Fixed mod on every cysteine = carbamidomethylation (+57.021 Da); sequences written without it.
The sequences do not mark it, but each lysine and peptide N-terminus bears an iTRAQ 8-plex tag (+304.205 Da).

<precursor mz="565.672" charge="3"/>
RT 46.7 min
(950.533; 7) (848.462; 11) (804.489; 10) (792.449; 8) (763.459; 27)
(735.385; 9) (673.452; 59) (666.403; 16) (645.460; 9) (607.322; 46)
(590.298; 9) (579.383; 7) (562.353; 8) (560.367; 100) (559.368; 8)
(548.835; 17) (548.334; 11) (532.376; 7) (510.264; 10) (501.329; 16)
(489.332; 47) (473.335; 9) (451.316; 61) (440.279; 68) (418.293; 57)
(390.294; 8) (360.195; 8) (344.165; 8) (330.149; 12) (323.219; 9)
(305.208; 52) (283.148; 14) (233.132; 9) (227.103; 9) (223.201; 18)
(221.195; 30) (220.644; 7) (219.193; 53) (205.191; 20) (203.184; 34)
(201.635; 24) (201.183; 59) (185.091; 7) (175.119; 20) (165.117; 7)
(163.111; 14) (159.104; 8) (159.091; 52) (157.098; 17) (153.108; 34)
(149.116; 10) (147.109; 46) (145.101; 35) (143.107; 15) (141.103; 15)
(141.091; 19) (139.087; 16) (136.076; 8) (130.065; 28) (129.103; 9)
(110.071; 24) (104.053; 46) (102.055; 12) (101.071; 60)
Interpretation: LAALMQPSQK
How sure: 0.99
PTMs: only the fixed ones
Formula: C61[13C]14H131N19[15N]2O20S
Intensity explained: 38%
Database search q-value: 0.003
Neutral mass: 1693.994 Da
Order not fixed by the main ion series: none
Fragment annotation: 451.316 [y1 +K], 579.383 [y2 +Q], 666.403 [y3 +S], 763.459 [y4 +P], 418.293 [b1 +L], 489.332 [b2 +A], 560.367 [b3 +A], 673.452 [b4 +L], 804.489 [b5 +M], 562.353 [y2-NH3], 390.294 [a1], 532.376 [a3], 645.460 [a4], 101.071 [Imm-Q], 104.053 [Imm-M], 305.208 [intact tag]

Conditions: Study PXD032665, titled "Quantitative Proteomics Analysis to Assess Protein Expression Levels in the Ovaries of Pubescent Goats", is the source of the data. Taxonomy: Capra hircus. Sample conditions: strain: Anhui white goat; material: ovary; itraq mix: prepubertal and pubertal ovaries. The digest was prepared with trypsin. The instrument used was Q Exactive HF.